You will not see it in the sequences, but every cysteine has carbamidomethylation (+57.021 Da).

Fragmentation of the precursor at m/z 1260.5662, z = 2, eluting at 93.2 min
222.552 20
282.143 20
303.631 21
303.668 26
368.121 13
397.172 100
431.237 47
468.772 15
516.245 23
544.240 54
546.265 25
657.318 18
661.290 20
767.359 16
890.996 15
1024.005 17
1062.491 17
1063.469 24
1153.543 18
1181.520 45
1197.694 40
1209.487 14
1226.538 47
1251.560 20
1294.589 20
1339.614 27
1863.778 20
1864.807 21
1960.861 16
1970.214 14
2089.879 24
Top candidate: [Gln->pyro-Glu]-QAVDFLSNEGHIYSTVDDDHFK 0.99
Formula: C112H158N28O39 | Precursor mass error: -2.5 ppm | Explained intensity: 73% | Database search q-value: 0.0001 | Protein's organism: Homo sapiens | Observed mass: 2519.118 Da
Peaks accounted for: 282.143 -> b3+, 368.121 -> internal-DDH, 397.172 -> b4+, 431.237 -> y3+, 516.245 -> a5+, 544.240 -> b5+, 546.265 -> y4+, 657.318 -> b6+, 661.290 -> y5+, 767.359 -> y13++, 1062.491 -> y18++, 1063.469 -> y9+, 1181.520 -> b11+, 1209.487 -> y10-NH3+, 1226.538 -> y10+, 1251.560 -> p-H2O++, 1294.589 -> b12+, 1339.614 -> y11+, 1863.778 -> y16+, 2089.879 -> b19+

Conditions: Species in the dataset: Caenorhabditis elegans and Homo sapiens. The proteins had been digested by trypsin. Instrument: Q Exactive HF, HCD.